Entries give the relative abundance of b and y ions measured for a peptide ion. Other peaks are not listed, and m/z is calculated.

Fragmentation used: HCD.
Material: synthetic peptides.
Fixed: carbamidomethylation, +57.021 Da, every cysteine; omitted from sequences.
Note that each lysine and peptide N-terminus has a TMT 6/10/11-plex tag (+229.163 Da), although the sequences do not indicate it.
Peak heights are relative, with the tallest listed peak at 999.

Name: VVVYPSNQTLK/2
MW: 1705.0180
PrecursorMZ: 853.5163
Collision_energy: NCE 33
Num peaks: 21
329.2386 519 b1
376.2757 300 y1
428.3070 639 b2
489.3598 160 y2
508.8005 70 y7 2+
527.3754 809 b3
590.3322 20 y8 2+
590.4075 120 y3
690.4388 619 b4
718.4661 70 y4
832.5090 60 y5
874.5236 20 b6
919.5410 80 y6
988.5665 30 b7
1016.5938 999 y7
1116.6251 30 b8
1179.6571 390 y8
1217.6727 50 b9
1278.7255 230 y9
1330.7568 40 b10
1377.7939 210 y10

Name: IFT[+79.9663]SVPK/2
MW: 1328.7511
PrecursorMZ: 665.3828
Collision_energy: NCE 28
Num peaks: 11
343.2543 340 b1
376.2757 90 y1
473.3285 999 y2
490.3227 170 b2
572.3969 90 y3
659.4290 509 y4
671.3367 30 b3
758.3687 20 b4
840.4429 40 y5
857.4371 170 b5
987.5114 30 y6

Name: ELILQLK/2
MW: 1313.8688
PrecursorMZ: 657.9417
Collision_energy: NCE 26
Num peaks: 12
359.2128 569 b1
376.2757 519 y1
472.2969 480 b2
489.3598 460 y2
585.3809 999 b3
617.4184 679 y3
698.4650 579 b4
730.5024 969 y4
826.5236 400 b5
843.5865 609 y5
939.6076 440 b6
956.6706 549 y6

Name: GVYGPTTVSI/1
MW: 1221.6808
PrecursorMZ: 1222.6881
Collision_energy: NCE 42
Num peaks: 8
219.1339 30 y2
287.1917 999 b1
386.2601 819 b2
549.3234 360 b3
606.3448 280 b4
703.3976 20 b5
804.4453 60 b6
905.4930 20 b7

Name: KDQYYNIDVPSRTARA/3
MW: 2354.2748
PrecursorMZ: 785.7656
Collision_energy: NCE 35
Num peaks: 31
246.1561 10 y2
294.2177 10 b1 2+
317.1932 30 y3
351.7312 260 b2 2+
379.7170 90 y7 2+
415.7604 60 b3 2+
418.2408 40 y4
429.2512 999 y8 2+
486.7647 20 y9 2+
497.2921 100 b4 2+
578.8238 100 b5 2+
587.4281 40 b1
600.3282 20 y11 2+
635.8452 240 b6 2+
692.3873 60 b7 2+
702.4550 150 b2
749.9008 330 b8 2+
758.4268 60 y7
763.3915 10 y13 2+
799.4349 60 b9 2+
827.4208 130 y14 2+
830.5136 30 b3
857.4952 90 y8
884.9343 20 y15 2+
972.5221 20 y9
993.5770 30 b4
1055.5703 40 b14 2+
1085.6062 10 y10
1156.6403 10 b5
1270.6832 30 b6
1498.7942 140 b8

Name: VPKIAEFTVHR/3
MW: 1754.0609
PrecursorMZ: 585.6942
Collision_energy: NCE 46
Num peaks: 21
175.1190 999 y1
312.1779 140 y2
329.2386 689 b1
392.2783 130 b3 2+
411.2463 60 y3
426.2914 20 b2
448.8203 80 b4 2+
484.3389 130 b5 2+
512.2939 80 y4
548.8602 450 b6 2+
622.3943 150 b7 2+
659.3624 180 y5
665.3956 40 y9 2+
672.9182 80 b8 2+
713.9221 280 y10 2+
783.5493 30 b3
788.4050 80 y6
859.4421 240 y7
972.5261 190 y8
1243.7815 20 b7
1426.8368 40 y10

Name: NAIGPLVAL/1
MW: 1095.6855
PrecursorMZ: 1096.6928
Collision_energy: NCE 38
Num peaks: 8
344.2131 470 b1
415.2502 999 b2
528.3343 420 b3
585.3558 310 b4
682.4086 50 b5
795.4926 140 b6
894.5610 50 b7
965.5981 10 b8

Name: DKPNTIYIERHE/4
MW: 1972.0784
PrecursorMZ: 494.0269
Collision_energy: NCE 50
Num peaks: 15
148.0604 30 y1
285.1194 300 y2
342.1772 10 y5 2+
345.1971 400 b1
351.7312 999 b2 2+
400.2575 90 b3 2+
441.2205 150 y3
457.2790 999 b4 2+
507.8029 270 b5 2+
564.3448 10 b6 2+
570.2631 190 y4
683.3471 180 y5
702.4550 20 b2
846.4105 180 y6
913.5507 10 b4